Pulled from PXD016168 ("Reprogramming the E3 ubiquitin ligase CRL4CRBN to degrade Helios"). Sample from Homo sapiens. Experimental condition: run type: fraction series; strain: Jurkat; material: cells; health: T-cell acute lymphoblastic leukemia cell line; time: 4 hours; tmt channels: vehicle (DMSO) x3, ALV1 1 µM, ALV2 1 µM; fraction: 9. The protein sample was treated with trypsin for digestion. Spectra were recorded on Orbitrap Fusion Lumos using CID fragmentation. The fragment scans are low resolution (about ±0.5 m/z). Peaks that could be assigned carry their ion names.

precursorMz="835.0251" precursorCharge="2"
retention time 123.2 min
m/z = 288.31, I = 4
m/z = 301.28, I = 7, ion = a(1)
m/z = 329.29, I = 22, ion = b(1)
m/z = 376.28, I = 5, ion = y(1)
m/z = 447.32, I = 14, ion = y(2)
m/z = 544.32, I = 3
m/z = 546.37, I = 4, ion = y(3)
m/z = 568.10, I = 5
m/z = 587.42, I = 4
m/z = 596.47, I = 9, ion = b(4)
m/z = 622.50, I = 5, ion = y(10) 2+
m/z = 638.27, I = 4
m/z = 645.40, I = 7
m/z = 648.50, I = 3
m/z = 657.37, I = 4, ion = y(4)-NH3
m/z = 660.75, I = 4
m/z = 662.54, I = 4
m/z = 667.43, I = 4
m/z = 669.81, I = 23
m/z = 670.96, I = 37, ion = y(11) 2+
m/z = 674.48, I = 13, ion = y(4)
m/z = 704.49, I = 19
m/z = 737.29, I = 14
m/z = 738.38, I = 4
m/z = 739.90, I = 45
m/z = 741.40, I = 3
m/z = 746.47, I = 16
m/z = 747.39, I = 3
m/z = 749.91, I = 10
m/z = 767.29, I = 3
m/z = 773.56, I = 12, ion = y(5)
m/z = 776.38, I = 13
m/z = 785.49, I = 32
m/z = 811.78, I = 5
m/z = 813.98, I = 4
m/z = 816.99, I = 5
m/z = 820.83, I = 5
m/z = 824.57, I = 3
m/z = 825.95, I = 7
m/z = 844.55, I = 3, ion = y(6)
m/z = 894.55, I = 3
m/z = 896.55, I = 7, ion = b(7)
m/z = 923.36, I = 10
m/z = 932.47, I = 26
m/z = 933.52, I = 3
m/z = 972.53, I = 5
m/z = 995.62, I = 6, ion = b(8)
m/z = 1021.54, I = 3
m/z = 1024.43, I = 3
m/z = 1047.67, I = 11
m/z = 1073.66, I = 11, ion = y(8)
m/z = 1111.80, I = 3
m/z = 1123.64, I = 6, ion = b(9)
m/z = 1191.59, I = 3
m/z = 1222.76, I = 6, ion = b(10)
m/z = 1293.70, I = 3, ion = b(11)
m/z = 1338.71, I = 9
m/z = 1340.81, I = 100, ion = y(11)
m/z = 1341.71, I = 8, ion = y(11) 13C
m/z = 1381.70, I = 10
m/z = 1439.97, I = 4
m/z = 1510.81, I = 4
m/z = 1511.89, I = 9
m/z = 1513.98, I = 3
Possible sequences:
  [TMT6plex]-VPGLTQAVQVAK[TMT6plex] - 0.99
Cleavages seen: 9 of 11; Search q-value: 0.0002; Neutral mass: 1668.036 Da; Residues the ladder does not order: G3-L4, T5-Q6